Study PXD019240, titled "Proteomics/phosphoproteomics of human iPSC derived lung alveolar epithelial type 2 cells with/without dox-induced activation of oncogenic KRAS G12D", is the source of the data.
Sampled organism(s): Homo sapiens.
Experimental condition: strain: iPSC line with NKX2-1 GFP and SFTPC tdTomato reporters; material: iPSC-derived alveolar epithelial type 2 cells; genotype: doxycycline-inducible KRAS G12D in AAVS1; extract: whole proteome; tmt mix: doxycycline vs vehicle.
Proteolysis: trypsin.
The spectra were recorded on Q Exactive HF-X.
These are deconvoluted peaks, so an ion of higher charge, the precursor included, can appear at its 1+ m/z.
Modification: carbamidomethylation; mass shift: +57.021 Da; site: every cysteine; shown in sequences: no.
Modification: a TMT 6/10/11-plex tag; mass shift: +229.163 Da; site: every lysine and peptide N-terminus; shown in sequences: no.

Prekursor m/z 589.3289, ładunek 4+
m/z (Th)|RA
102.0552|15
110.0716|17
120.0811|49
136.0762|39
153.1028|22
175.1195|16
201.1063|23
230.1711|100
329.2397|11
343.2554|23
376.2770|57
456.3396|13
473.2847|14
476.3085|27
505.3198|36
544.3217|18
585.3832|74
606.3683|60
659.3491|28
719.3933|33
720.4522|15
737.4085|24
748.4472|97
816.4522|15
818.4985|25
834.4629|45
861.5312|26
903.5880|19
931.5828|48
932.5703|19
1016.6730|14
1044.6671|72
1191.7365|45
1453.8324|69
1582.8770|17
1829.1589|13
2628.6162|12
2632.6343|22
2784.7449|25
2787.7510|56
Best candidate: KACLIFFDEIDAIGGAR
Certainty: high
Modified residues: only the fixed ones; Calculated mass: 2353.2870 Da; Share of listed intensity explained: 41%; Source protein: 26S proteasome regulatory subunit 7 (PSMC2, P35998); Position in protein: 268-284; Organism: Homo sapiens; Observed mass: 2353.286 Da; Residues the ladder does not order: K1-C3, F7-D8, I13-A16
Peak identities:
102.0552	Imm-E
120.0811	Imm-F
175.1195	y1
230.1711	whole tag
473.2847	y5
544.3217	y6
659.3491	y7
818.4985	b3
903.5880	a4
931.5828	b4
1016.6730	a5
1044.6671	b5
1191.7365	b6
1453.8324	b8
1582.8770	b9